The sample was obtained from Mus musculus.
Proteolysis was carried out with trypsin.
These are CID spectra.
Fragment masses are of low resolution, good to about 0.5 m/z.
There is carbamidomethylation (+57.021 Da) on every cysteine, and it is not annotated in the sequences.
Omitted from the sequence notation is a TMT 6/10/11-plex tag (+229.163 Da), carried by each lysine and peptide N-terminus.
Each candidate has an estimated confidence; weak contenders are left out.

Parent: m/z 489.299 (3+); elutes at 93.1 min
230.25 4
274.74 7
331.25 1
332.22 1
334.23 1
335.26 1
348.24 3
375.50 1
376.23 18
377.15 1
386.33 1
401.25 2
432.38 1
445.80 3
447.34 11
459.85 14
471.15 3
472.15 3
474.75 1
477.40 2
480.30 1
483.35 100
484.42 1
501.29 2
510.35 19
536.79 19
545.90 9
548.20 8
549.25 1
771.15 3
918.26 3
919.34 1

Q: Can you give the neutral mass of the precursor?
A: 1464.875 Da, which is the difference m/z − 1.00728 multiplied by 3.

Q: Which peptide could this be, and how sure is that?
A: IIEWFTAK, firm, 99%

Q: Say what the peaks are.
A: 376.23 is y1, 447.34 is y2, 548.20 is y3, 274.74 is y3^2, 348.24 is y4^2, 771.15 is b4, 918.26 is b5, 459.85 is b5^2, 510.35 is b6^2, 545.90 is b7^2, 536.79 is b7-H2O^2, 483.35 is p-H2O^3, 377.15 is y1 13C, 549.25 is y3 13C, 919.34 is b5 13C

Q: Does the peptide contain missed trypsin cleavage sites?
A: None.

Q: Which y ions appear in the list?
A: y1, y2, y3 and y4.

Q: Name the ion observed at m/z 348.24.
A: Identity of m/z 348.24: y4^2 - the last 4 residues (FTAK), charge 2+.

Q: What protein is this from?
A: Ectonucleotide pyrophosphatase/phosphodiesterase family member 5 (Enpp5, Q9EQG7), residues 170 to 177.